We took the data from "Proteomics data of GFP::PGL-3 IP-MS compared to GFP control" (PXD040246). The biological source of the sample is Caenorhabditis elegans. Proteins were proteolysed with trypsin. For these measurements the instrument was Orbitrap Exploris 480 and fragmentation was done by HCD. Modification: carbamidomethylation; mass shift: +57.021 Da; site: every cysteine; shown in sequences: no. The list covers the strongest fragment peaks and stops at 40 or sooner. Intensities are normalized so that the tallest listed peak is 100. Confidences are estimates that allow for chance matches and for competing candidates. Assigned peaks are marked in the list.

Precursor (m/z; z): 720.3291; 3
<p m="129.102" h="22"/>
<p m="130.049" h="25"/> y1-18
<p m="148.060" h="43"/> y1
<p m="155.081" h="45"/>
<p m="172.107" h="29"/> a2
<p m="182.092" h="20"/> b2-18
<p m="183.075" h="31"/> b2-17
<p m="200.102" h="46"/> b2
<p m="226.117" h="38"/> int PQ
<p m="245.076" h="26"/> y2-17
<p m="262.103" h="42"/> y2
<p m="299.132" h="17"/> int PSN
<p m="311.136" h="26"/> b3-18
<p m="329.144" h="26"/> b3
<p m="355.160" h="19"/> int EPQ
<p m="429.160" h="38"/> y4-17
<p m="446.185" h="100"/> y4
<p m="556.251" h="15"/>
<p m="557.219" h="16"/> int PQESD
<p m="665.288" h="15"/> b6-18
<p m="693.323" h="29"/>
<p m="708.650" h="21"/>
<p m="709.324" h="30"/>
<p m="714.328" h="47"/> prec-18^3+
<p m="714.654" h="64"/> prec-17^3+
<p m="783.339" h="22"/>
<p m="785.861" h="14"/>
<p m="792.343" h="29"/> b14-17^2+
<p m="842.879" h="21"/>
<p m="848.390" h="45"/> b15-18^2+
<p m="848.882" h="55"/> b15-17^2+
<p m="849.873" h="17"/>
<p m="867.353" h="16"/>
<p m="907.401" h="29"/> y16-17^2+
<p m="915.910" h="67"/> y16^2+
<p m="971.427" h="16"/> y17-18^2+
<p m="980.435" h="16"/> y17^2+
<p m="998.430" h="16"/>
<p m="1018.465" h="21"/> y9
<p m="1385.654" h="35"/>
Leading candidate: QAEPQESDKQSDKELPSNE
Match confidence: 90%
Other contenders: none in contention
Mods: none | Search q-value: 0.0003 | From protein: Protein meg-1 (meg-1, Q21126) | Order taken from the database: Q1-A2, P4-Q10, S11-L15, P16-S17